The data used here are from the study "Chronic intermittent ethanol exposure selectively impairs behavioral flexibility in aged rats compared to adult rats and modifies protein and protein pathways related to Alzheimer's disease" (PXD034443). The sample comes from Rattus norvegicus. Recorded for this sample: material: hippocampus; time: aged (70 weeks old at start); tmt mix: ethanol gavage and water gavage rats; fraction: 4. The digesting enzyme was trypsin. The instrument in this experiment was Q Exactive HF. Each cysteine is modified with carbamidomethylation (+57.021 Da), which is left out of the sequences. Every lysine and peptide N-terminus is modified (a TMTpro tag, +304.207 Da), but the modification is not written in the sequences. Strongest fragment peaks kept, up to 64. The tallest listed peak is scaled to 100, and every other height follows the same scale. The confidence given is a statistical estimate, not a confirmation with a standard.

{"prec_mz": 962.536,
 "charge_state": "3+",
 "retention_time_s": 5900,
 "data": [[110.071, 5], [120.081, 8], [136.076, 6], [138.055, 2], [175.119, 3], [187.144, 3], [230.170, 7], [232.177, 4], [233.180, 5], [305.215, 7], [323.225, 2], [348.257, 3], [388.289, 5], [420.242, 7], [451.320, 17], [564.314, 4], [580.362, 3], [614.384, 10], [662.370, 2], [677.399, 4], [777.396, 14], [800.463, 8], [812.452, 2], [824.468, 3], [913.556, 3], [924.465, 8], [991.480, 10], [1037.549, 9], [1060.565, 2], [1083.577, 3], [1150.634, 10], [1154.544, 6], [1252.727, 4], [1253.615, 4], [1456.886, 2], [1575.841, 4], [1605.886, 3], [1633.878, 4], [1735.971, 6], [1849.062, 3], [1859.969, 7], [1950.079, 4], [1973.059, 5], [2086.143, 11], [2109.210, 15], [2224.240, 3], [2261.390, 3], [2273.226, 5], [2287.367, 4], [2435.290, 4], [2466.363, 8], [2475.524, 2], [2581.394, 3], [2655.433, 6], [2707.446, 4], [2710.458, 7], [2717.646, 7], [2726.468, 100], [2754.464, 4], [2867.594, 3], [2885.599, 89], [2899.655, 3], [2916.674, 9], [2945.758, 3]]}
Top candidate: DIEDFLLPTREPEILWYK
Confidence in the match: 0.99
Mods: only the fixed ones; Theoretical neutral mass: 2884.5872 Da; Explained intensity: 52%; Species: Rattus norvegicus; Neutral mass: 2884.586 Da
Fragment assignments: y1 (451.320) | y2 (614.384) | y3 (800.463) | y4 (913.556) | y7 (1252.727) | y11 (1735.971) | y12 (1849.062) | y14 (2109.210) | y15 (2224.240) | y17 (2466.363) | b1 (420.242) | b3 (662.370) | b4 (777.396) | b5 (924.465) | b6 (1037.549) | b7 (1150.634) | b11 (1633.878) | b13 (1859.969) | b14 (1973.059) | b15 (2086.143) | b17 (2435.290) | a11 (1605.886) | p (2885.599) | Imm-F (120.081) | Imm-Y (136.076) | tag ion (305.215)